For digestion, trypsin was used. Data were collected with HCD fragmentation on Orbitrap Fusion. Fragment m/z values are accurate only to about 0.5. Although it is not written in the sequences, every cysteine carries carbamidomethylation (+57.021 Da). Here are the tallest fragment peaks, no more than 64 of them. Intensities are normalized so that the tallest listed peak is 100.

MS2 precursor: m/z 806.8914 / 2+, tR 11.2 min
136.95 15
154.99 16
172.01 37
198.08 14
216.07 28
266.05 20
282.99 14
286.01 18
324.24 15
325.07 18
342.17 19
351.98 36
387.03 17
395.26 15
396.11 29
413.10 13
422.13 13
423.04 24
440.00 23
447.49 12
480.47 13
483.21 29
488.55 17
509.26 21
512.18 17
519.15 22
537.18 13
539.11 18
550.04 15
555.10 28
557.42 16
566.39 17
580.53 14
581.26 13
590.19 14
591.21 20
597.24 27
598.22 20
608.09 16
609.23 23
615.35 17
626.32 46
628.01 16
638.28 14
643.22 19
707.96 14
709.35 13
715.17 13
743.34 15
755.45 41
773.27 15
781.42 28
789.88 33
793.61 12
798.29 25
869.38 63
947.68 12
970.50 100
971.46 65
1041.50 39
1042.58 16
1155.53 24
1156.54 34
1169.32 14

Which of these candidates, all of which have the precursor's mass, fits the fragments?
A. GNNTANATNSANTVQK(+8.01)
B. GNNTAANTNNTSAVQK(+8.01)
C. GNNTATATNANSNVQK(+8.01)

Choose A, GNNTANATNSANTVQK(+8.01).

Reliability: 99%
Fragment matches: 154.99: b2-NH3 or y1 | 172.01: b2 | 282.99: y2 | 286.01: b3 | 387.03: b4 | 483.21: y4 | 555.10: b6-NH3 | 597.24: y5 | 643.22: b7 | 755.45: y7 | 869.38: y8 | 970.50: y9 | 971.46: y9 iso1 | 1041.50: y10 | 1042.58: y10 iso1 | 1155.53: y11